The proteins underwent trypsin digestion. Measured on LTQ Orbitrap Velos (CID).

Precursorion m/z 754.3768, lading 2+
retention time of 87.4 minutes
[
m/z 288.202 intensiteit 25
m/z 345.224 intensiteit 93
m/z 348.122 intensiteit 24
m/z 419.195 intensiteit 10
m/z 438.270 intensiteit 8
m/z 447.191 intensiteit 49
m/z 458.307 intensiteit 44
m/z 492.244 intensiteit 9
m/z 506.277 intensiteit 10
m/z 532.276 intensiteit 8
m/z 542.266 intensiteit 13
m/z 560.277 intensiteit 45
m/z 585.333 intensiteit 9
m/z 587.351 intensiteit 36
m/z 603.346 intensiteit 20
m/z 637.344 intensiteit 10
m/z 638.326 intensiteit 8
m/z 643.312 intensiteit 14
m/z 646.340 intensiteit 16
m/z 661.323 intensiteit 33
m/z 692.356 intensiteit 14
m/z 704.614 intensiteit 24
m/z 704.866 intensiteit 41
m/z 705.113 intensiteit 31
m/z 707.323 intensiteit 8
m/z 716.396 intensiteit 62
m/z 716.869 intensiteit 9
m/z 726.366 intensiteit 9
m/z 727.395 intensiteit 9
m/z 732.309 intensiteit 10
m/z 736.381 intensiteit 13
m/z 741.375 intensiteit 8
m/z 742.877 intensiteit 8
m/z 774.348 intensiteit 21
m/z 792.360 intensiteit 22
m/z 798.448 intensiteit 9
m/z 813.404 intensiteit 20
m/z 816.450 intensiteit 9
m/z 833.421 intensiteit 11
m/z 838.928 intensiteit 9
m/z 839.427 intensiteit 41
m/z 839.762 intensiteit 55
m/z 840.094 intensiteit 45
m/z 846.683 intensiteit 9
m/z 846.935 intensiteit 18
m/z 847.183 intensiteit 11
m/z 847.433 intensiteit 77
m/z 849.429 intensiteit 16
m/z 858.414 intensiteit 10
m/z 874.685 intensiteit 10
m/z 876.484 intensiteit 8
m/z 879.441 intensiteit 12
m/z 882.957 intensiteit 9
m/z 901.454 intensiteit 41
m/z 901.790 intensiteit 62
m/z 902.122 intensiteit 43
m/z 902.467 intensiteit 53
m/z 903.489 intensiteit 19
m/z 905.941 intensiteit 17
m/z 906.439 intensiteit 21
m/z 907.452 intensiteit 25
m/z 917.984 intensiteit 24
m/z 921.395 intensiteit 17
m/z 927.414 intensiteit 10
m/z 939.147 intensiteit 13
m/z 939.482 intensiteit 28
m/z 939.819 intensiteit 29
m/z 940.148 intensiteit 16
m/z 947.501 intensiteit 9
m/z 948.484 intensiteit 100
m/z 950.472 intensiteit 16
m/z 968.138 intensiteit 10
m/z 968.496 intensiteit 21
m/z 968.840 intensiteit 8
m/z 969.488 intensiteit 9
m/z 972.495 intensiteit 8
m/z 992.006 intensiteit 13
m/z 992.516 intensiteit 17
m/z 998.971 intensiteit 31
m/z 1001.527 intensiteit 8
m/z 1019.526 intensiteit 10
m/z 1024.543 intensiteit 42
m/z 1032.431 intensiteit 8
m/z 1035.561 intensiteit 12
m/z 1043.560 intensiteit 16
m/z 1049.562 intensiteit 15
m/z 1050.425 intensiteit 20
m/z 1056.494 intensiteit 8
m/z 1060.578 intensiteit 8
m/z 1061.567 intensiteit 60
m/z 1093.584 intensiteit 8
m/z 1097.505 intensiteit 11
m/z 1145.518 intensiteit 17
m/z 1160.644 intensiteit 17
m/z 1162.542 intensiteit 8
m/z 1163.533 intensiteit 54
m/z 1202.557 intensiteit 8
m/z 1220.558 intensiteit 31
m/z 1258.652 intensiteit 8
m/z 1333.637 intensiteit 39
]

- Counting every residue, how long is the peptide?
  The peptide has 13 residues.

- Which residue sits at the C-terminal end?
  That is arginine (R).

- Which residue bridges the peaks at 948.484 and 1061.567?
  The difference is 113.083, which corresponds to leucine or isoleucine (L/I), residue mass 113.084.

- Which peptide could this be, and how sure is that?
    SEMVLTMEQ[Deamidated]IGIR - 99%

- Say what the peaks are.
  288.202 y2, 345.224 y3, 458.307 y4, 587.351 y5, 716.396 y6, 847.433 y7, 948.484 y8, 1061.567 y9, 1160.644 y10, 646.340 y11^2, 348.122 b3, 447.191 b4, 560.277 b5, 661.323 b6, 792.360 b7, 921.395 b8, 1163.533 b10, 1220.558 b11, 1333.637 b12, 1043.560 y9-H2O, 542.266 b5-H2O, 643.312 b6-H2O, 774.348 b7-H2O, 1032.431 b9-H2O, 1145.518 b10-H2O, 419.195 a4, 532.276 a5

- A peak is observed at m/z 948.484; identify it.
  At m/z 948.484 the ion is y8, which denotes the last 8 residues (TMEQIGIR), charge 1+.

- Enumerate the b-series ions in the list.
  b3, b4, b5, b6, b7, b8, b10, b11 and b12.